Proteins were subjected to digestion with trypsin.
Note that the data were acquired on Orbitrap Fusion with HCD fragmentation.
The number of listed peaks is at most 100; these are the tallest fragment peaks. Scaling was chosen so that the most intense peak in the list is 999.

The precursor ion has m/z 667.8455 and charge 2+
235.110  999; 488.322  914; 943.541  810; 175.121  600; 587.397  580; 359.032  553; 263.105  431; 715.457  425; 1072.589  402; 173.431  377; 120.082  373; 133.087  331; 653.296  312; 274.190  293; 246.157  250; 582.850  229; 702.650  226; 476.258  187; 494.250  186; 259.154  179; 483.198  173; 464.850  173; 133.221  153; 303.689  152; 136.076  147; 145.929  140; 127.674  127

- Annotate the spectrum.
  175.121 y1+ | 274.190 y2+ | 488.322 y4+ | 587.397 y5+ | 715.457 y6+ | 943.541 y8+ | 1072.589 y9+ | 263.105 b2+ | 235.110 a2+ | 120.082 Imm-F

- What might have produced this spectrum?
  DFENNQVTLVR
Match probability: 99%

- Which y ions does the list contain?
  y1, y2, y4, y5, y6, y8 and y9.